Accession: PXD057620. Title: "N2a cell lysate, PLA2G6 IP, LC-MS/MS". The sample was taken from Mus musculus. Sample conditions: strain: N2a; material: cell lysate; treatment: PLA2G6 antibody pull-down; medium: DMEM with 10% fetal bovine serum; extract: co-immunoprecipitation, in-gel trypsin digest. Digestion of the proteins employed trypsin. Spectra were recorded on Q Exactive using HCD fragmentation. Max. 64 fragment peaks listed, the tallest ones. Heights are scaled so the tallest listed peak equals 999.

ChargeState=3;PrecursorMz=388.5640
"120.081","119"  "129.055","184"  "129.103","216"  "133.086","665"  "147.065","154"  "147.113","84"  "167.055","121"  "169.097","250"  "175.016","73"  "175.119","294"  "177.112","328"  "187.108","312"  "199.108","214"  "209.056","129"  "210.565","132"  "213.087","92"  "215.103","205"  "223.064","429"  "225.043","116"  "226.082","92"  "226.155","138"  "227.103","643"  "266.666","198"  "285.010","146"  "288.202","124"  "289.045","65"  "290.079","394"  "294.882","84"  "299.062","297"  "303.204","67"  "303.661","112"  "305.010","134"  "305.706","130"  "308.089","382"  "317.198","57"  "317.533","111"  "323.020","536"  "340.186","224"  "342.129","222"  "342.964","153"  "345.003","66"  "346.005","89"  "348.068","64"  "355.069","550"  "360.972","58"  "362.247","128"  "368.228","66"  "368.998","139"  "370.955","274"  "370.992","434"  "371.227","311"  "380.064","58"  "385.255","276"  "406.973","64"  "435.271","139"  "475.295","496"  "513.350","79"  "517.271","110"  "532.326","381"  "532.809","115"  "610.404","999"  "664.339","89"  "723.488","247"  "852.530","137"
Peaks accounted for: {"y1 +R": 175.119, "y2 +L": 288.202, "y3 +P": 385.255, "y4 +K": 513.350, "y5 +P": 610.404, "y5²⁺": 305.706, "y6 +L": 723.488, "y6²⁺": 362.247, "y7 +E": 852.530, "y8²⁺ +P": 475.295, "y8³⁺": 317.198, "y9²⁺ +D": 532.809, "b2 +VD": 215.103, "y3-NH3": 368.228, "a2": 187.108, "int PEL": 340.186, "int DPE": 342.129}
Sequence: VDPELPKPLR (confidence 99%)
Modified residues: none | Calculated monoisotopic mass: 1162.6710 Da | Mass error: -0.7 ppm | Bonds covered: 9 of 9 | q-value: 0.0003 | From protein: Nestin (Nes, Q6P5H2) | Position in protein: 1067-1076 | Organism: Mus musculus | Neutral mass: 1162.670 Da